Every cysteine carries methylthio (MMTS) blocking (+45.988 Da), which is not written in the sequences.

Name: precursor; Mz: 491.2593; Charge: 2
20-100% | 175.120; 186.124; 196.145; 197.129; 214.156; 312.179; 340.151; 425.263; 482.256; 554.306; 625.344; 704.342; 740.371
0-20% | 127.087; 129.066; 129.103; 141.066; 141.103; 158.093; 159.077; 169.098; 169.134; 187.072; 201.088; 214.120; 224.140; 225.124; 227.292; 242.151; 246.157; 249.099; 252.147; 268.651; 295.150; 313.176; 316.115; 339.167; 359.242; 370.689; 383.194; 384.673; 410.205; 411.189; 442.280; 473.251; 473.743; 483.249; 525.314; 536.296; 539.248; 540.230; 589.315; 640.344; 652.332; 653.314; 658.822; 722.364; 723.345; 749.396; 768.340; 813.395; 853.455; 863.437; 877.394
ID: QLDAEIHR
Estimated probability: 0.99
Mass error: +0.1 ppm
Share of listed intensity explained: 63%
Measured neutral mass: 980.504 Da
Order not fixed by the main ion series: none
Interpreted peaks: 158.093 y1-NH3 | 159.077 internal DA-CO | 175.120 y1 | 187.072 internal DA | 201.088 internal AE | 214.156 a2 | 224.140 b2-H2O | 225.124 b2-NH3 | 242.151 b2 | 268.651 y4-H2O(2+) | 295.150 y2-NH3 | 312.179 y2 | 313.176 y5(2+) | 316.115 internal DAE | 339.167 b3-H2O | 340.151 b3-NH3 | 370.689 y6(2+) | 410.205 b4-H2O | 411.189 b4-NH3 | 425.263 y3 | 482.256 prec-H2O(2+) | 536.296 y4-H2O | 539.248 b5-H2O | 540.230 b5-NH3 | 554.306 y4 | 625.344 y5 | 652.332 b6-H2O | 653.314 b6-NH3 | 722.364 y6-H2O | 723.345 y6-NH3 | 740.371 y6 | 853.455 y7

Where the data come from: Sampled organism(s): Arabidopsis thaliana. Sample details: strain: Col-0; material: seedlings, 7-day-old; extract: streptavidin pull-down of biotinylated proteins, on-bead trypsin digest. Proteins were digested with trypsin. Mass spectrometer: Orbitrap Exploris 480. Fragmentation method: HCD.